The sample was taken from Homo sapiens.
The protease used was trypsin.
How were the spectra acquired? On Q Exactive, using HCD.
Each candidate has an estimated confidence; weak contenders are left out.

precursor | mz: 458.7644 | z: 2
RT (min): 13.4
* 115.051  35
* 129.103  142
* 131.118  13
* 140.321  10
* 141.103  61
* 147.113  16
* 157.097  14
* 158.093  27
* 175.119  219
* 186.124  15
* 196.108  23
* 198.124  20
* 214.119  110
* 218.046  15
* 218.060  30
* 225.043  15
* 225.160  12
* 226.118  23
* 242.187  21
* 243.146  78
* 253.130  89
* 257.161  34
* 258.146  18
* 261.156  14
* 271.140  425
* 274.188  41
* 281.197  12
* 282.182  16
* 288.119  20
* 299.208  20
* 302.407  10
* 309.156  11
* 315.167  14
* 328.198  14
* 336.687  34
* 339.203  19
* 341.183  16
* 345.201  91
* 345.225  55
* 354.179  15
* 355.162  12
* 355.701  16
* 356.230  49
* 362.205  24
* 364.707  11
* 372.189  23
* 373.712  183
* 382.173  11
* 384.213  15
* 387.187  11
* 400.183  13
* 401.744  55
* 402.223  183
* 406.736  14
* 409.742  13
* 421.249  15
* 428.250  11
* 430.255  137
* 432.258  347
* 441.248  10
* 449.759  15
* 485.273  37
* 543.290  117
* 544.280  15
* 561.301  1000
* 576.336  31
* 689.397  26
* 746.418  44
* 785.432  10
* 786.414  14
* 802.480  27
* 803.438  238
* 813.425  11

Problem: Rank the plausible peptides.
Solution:
1. LK(gg)ESAVR (high, 99%)

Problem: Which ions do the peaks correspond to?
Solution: y5 561.301, y4 432.258, y6 803.438, y1 175.119, y6 2+ 402.223, y5-H2O 543.290, y3 345.225, b2 356.230, y2 274.188, b3 485.273, y2-NH3 257.161, y1-NH3 158.093, int(K(gg)E) 372.189, int(ESA) 288.119, b2-NH3 339.203, int(SAV) 258.146, int(K(gg)E-H2O) 354.179, parent-H2O 2+ 449.759, y3-NH3 328.198, y6-NH3 786.414, int(ESAV) 387.187, y6-H2O 785.432

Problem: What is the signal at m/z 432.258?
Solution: For m/z 432.258, the assignment is y4: the last 4 residues (SAVR), charge 1+.